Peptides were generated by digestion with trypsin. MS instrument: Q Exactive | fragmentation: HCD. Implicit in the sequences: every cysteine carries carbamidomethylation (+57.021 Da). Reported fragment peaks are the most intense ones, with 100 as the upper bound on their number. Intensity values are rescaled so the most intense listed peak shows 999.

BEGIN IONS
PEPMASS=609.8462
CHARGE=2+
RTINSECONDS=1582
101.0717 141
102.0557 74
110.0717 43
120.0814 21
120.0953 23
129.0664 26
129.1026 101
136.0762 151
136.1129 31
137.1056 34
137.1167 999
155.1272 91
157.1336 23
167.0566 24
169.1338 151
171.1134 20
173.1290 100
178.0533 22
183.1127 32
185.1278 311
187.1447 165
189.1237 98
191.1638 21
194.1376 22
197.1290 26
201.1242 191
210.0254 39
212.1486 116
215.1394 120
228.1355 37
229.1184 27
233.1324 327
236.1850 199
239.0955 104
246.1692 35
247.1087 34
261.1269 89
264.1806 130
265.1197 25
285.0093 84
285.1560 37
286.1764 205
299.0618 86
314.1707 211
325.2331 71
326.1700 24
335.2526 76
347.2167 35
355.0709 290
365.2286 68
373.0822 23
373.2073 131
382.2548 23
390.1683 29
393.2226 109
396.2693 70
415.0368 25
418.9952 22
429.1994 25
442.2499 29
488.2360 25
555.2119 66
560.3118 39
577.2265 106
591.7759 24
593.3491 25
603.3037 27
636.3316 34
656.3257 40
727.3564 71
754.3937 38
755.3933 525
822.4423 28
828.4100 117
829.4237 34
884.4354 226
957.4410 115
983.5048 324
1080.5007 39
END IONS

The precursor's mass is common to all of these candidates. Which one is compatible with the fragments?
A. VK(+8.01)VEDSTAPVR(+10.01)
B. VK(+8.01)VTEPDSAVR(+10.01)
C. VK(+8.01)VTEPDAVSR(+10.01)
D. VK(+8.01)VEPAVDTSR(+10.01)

It's D: VK(+8.01)VEPAVDTSR(+10.01).

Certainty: 0.99
Assignments: [(755.3933, "y7"), (983.5048, "y9"), (185.1278, "y1"), (884.4354, "y8"), (236.1850, "b2"), (373.2073, "y3"), (335.2526, "b3"), (102.0557, "Imm-E"), (365.2286, "int. K(+8.01)VE"), (560.3118, "y10++"), (347.2167, "int. K(+8.01)VE-H2O"), (488.2360, "y4"), (326.1700, "int. VEP")]